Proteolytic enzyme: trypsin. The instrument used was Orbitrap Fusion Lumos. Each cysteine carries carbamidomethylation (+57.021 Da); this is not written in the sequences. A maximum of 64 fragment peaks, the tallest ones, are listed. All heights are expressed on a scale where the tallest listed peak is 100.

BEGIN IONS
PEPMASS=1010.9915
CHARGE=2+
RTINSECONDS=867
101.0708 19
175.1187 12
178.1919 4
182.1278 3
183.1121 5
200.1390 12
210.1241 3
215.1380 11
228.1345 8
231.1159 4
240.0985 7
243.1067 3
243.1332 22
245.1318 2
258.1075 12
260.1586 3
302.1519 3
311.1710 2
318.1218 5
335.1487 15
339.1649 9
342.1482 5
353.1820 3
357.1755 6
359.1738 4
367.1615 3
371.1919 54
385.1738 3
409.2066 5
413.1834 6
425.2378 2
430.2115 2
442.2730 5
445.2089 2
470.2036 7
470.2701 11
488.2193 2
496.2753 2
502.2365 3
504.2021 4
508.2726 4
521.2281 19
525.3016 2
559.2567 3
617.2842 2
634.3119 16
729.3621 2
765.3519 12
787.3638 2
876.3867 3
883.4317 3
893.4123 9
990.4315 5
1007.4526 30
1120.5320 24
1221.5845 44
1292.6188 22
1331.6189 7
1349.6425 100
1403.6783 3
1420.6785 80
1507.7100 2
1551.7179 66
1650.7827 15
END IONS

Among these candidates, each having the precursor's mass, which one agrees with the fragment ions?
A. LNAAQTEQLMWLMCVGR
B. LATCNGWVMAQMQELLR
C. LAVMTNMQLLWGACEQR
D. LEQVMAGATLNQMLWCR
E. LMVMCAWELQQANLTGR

D, namely LEQVMAGATLNQMLWCR. The matched b and y ions number 2 for A, 1 for B, 1 for C, 17 for D and 2 for E.

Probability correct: 0.99
Interpreted peaks: 101.0708 (imm Q), 175.1187 (y(1)), 200.1390 (QV-CO internal), 215.1380 (a(2)), 228.1345 (QV internal), 231.1159 (VM internal), 240.0985 (EQ-H2O internal), 243.1067 (NQ internal), 243.1332 (b(2)), 245.1318 (ML internal), 258.1075 (EQ internal), 302.1519 (VMA internal), 318.1218 (y(2)-NH3), 335.1487 (y(2)), 339.1649 (EQV-H2O internal), 353.1820 (b(3)-H2O), 357.1755 (EQV internal), 359.1738 (QVM internal), 371.1919 (b(3)), 430.2115 (QVMA internal), 488.2193 (EQVM internal), 504.2021 (y(3)-NH3), 521.2281 (y(3)), 617.2842 (y(4)-NH3), 634.3119 (y(4)), 729.3621 (b(7)), 765.3519 (y(5)), 876.3867 (y(6)-NH3), 883.4317 (b(9)-H2O), 893.4123 (y(6)), 990.4315 (y(7)-NH3), 1007.4526 (y(7)), 1120.5320 (y(8)), 1221.5845 (y(9)), 1292.6188 (y(10)), 1349.6425 (y(11)), 1420.6785 (y(12)), 1551.7179 (y(13)), 1650.7827 (y(14))